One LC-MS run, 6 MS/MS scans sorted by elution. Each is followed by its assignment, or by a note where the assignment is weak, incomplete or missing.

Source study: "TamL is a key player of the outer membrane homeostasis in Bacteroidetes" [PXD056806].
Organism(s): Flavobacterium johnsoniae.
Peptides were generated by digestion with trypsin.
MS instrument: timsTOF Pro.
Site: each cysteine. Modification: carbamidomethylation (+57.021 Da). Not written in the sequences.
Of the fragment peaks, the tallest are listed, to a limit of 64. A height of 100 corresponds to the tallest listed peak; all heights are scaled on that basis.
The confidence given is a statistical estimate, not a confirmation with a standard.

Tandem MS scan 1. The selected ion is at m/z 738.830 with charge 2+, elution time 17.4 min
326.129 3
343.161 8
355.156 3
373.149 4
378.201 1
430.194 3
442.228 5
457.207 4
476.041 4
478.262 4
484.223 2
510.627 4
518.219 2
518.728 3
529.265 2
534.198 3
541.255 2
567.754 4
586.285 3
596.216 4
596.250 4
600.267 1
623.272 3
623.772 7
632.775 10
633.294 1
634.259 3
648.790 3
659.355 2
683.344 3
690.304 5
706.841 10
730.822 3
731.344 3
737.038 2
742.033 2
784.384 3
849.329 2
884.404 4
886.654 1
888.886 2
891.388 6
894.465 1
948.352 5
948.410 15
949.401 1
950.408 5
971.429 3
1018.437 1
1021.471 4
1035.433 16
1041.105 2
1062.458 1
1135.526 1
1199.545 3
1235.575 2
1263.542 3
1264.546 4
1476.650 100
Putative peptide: NVEVSGPYM(+15.99)HDGR
P(correct): 99%
Peak assignments: [(326.129, "b3-NH3"), (343.161, "b3"), (442.228, "b4"), (484.223, "y4"), (518.219, "y9(2+)"), (529.265, "b5"), (567.754, "y10(2+)"), (586.285, "b6"), (623.272, "b11(2+)"), (623.772, "y11-NH3(2+)"), (683.344, "b7"), (884.404, "y8-CH4SO"), (891.388, "y7"), (948.410, "y8"), (971.429, "y9-CH4SO"), (1035.433, "y9"), (1199.545, "y11-CH4SO"), (1263.542, "y11"), (1476.650, "parent")]

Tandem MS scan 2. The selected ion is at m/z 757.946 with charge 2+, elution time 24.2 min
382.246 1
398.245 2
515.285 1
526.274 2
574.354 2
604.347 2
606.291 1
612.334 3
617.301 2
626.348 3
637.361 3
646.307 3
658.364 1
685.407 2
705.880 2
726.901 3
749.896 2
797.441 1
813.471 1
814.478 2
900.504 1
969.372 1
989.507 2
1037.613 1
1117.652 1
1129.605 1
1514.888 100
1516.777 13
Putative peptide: KIASDKGIQLSQVK
P(correct): 90%
Peak assignments: [(382.246, "b4-H2O"), (398.245, "b8-H2O(2+)"), (515.285, "b5"), (574.354, "y5"), (626.348, "b6-NH3"), (637.361, "y12(2+)"), (813.471, "b8"), (1037.613, "b10-NH3"), (1514.888, "parent")]

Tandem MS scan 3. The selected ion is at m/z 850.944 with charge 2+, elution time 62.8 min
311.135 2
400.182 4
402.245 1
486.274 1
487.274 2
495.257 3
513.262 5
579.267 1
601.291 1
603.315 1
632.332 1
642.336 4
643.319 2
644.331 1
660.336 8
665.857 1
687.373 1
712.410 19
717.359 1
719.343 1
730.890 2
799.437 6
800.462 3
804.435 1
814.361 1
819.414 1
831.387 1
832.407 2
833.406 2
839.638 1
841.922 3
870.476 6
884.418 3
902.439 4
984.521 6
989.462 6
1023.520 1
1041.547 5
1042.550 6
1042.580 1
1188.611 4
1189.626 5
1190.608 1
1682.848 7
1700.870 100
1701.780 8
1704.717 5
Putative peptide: GPSSALFGNASPGGVLNR
P(correct): 90%
Peak assignments: [(311.135, "b4-H2O"), (400.182, "b5"), (402.245, "y3"), (495.257, "b6-H2O"), (513.262, "b6"), (603.315, "int(PSSALF)"), (642.336, "b7-H2O"), (660.336, "b7"), (712.410, "y7"), (717.359, "b8"), (799.437, "y8"), (814.361, "b9-NH3"), (831.387, "b9"), (841.922, "parent-H2O(2+)"), (870.476, "y9"), (884.418, "b10-H2O"), (902.439, "b10"), (984.521, "y10"), (989.462, "b11"), (1023.520, "y11-H2O"), (1041.547, "y11"), (1188.611, "y12"), (1700.870, "parent")]

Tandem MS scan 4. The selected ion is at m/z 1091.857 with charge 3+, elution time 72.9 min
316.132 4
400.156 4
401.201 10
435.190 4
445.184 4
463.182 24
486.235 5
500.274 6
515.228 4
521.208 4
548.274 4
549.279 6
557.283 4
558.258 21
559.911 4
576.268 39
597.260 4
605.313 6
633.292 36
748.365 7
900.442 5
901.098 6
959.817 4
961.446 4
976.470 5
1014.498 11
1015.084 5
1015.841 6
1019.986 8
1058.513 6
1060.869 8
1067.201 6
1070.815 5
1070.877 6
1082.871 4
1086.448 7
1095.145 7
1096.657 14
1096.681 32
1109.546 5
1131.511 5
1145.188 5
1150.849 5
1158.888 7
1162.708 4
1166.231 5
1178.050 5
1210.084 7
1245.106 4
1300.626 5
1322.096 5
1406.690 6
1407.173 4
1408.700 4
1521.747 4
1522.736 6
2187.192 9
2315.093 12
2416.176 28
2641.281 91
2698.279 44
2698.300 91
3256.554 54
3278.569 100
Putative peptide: TMTEIGPGATIYSYGEHPYVWNGTASTLTR
P(correct): 60%
Peak assignments: [(316.132, "b3-H2O"), (401.201, "int(TEIG)"), (435.190, "a4"), (445.184, "b4-H2O"), (463.182, "b4"), (548.274, "a5"), (558.258, "b5-H2O"), (576.268, "b5"), (633.292, "b6"), (976.470, "y17(2+)"), (1014.498, "y28(3+)"), (1019.986, "y18(2+)"), (2315.093, "y20"), (2416.176, "y21"), (2641.281, "y24"), (2698.300, "y25")]

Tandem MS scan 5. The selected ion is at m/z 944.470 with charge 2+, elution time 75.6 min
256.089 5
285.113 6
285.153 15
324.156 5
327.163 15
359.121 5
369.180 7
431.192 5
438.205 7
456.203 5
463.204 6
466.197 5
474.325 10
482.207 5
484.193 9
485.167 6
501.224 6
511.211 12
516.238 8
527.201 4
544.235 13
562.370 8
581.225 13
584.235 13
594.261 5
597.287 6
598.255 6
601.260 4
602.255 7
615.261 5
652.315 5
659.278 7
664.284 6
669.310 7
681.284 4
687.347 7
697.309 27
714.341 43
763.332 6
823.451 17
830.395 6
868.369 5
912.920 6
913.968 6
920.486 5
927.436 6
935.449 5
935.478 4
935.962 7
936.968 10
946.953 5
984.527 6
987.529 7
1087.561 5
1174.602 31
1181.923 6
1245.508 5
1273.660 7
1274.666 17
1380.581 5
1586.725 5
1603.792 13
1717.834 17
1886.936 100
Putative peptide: GINSENVSTYFDSIITK
P(correct): 99%
Peak assignments: [(285.153, "b3"), (474.325, "y4"), (484.193, "b5-NH3"), (501.224, "b5"), (598.255, "b6-NH3"), (615.261, "b6"), (697.309, "b7-NH3"), (714.341, "b7"), (823.451, "y7"), (935.478, "parent-H2O(2+)"), (935.962, "parent-NH3(2+)"), (1087.561, "y9"), (1174.602, "y10"), (1273.660, "y11"), (1586.725, "y14-NH3"), (1603.792, "y14"), (1717.834, "y15")]

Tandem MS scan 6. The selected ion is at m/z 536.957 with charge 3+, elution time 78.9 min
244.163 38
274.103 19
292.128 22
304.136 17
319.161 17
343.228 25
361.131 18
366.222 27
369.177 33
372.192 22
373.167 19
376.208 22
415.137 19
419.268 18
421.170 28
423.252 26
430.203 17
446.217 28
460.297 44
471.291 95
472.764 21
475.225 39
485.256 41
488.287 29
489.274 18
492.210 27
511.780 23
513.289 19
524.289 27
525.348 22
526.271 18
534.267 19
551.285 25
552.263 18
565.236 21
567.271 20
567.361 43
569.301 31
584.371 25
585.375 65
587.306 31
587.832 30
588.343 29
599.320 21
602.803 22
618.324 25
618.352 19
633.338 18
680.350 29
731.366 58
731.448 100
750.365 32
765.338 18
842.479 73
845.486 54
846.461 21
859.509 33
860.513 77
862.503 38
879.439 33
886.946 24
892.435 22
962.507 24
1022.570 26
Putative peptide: TDSLGIYQFLNIPK
P(correct): 90%
Peak assignments: [(244.163, "y2"), (366.222, "y6(2+)"), (471.291, "y4"), (488.287, "int(FLNI)"), (511.780, "y8(2+)"), (567.361, "y5-NH3"), (569.301, "b6-H2O"), (584.371, "y5"), (587.306, "b6"), (731.448, "y6"), (750.365, "b7"), (842.479, "y7-NH3"), (859.509, "y7"), (1022.570, "y8")]